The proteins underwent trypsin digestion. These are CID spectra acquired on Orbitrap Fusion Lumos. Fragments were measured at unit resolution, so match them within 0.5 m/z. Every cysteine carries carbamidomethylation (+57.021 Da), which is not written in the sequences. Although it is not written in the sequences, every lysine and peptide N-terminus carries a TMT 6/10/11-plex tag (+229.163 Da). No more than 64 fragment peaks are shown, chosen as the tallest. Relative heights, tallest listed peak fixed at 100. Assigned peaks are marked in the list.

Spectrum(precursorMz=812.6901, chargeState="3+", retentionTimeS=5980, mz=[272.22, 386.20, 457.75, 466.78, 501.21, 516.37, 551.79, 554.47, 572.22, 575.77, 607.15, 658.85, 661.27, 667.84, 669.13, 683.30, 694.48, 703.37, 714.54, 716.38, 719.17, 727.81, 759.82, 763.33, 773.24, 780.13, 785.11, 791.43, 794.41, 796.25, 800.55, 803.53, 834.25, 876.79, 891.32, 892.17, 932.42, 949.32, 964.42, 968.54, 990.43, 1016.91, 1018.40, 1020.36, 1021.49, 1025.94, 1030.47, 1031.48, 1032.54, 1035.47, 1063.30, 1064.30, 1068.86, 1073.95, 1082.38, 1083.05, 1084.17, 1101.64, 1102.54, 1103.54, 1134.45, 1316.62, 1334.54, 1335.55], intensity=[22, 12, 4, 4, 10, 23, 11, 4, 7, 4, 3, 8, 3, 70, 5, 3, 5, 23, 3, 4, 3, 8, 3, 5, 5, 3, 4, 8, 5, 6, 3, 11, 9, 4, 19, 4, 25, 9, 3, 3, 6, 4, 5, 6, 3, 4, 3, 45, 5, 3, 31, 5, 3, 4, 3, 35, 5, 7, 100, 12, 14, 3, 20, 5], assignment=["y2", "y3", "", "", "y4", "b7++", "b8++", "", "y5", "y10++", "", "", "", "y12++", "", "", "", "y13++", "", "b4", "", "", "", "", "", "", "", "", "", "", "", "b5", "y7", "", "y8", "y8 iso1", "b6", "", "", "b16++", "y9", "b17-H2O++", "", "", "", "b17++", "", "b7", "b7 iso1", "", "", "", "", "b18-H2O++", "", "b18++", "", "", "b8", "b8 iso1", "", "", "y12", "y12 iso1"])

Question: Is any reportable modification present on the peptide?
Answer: Yes - oxidation on M15.

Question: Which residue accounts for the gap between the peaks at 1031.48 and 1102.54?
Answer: Taking the difference yields 71.06, in agreement with alanine (A), residue mass 71.04.

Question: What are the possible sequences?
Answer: NQEDSEVAPSCVGDM(ox)ADNPR (99%)

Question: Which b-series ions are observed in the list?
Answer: b4, b5, b6, b7, b8, b16, b17 and b18.